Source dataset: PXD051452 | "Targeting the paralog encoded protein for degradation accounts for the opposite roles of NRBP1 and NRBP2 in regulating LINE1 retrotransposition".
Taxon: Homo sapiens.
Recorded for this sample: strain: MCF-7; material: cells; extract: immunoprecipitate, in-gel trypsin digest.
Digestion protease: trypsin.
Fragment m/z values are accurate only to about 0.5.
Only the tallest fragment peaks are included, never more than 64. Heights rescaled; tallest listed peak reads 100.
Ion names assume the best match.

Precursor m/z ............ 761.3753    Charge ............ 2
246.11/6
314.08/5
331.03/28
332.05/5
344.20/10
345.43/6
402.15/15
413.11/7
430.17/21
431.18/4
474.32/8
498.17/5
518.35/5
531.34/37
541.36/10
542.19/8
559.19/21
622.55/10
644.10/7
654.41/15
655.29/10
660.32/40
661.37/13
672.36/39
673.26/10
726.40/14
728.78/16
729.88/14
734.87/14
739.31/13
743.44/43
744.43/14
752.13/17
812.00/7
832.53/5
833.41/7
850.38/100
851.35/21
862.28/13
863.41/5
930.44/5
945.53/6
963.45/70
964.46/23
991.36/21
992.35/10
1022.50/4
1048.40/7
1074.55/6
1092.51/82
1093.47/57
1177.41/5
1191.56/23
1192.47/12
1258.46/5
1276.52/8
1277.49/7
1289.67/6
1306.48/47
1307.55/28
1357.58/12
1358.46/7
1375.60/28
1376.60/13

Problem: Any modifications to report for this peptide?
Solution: Yes. Modification(s): oxidation to kynurenine on W7.

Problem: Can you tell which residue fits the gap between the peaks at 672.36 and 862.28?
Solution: The separation is 189.92, consistent with tryptophan (W) with oxidation to kynurenine at residue mass 190.07.

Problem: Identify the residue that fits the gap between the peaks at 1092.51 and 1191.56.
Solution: gap=99.05; residue=valine (V); residue mass=99.07

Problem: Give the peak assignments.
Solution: 246.11 = y2+ +VK, 474.32 = y4+ +EV, 531.34 = y5+ +G, 660.32 = y6+ +E, 850.38 = y7+ +W[Trp->Kynurenin], 963.45 = y8+ +L, 1092.51 = y9+ +E, 1191.56 = y10+ +V, 1306.48 = y11+ +D, 331.03 = b3+ +SQD, 430.17 = b4+ +V, 559.19 = b5+ +E, 672.36 = b6+ +L, 862.28 = b7+ +W[Trp->Kynurenin], 991.36 = b8+ +E, 1048.40 = b9+ +G, 1177.41 = b10+ +E, 1276.52 = b11+ +V, 1375.60 = b12+ +V, 833.41 = y7-NH3+, 945.53 = y8-H2O+, 1074.55 = y9-H2O+, 1289.67 = y11-NH3+, 314.08 = b3-NH3+, 413.11 = b4-NH3+, 1258.46 = b11-H2O+, 1357.58 = b12-H2O+, 402.15 = a4+, 752.13 = precursor-H2O++, 431.18 = b4+ isotope, 661.37 = y6+ isotope, 673.26 = b6+ isotope, 851.35 = y7+ isotope, 863.41 = b7+ isotope, 964.46 = y8+ isotope, 992.35 = b8+ isotope, 1093.47 = y9+ isotope, 1192.47 = y10+ isotope, 1277.49 = b11+ isotope, 1307.55 = y11+ isotope, 1358.46 = b12-H2O+ isotope, 1376.60 = b12+ isotope

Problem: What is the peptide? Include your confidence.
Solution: SQDVELW[Trp->Kynurenin]EGEVVK
Assignment confidence: 90%

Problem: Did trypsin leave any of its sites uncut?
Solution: Zero missed sites.

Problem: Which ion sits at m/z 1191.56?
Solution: Ion: y10+. m/z: 1191.56. Corresponds to the last 10 residues (VELWEGEVVK), charge 1+.

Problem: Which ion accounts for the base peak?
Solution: The peak at m/z 850.38 is y7+: the last 7 residues (WEGEVVK), charge 1+.